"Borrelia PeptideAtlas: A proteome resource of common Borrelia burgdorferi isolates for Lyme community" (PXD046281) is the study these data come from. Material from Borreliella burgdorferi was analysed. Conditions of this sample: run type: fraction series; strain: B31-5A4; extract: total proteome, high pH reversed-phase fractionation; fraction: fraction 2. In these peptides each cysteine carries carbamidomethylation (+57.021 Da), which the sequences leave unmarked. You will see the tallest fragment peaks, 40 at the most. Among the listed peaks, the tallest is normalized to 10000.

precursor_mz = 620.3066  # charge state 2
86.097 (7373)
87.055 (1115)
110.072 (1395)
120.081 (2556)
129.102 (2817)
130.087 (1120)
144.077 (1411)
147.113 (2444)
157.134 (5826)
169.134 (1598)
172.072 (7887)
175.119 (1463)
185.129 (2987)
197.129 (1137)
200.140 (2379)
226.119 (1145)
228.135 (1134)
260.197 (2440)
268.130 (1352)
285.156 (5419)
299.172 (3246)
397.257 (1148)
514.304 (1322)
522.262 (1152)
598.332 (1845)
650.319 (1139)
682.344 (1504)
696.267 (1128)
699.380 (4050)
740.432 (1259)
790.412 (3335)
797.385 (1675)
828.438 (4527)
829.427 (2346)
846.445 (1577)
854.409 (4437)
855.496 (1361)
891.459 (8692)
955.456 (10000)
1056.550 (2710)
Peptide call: NGITGFQM(+15.99)DIK
Estimated confidence: very strong
Chemical formula: C53H86N14O18S
Calculated monoisotopic mass: 1238.5965 Da
Error: +1.7 ppm
Intensity explained: 58%
Backbone bonds with an ion: 8 of 10
Residues the ladder does not order: N1-G2, M8-D9
Fragment assignments: imm(L/I) (86.097); a1 (87.055); imm(F) (120.081); y1-H2O (129.102); y1-NH3 (130.087); a2 (144.077); y1 (147.113); b2 (172.072); y2 (260.197); b3-NH3 (268.130); b3 (285.156); y4 (522.262); y5 (650.319); y7-CH4SO (790.412); y6 (797.385); y7 (854.409); y8-CH4SO (891.459); y8 (955.456)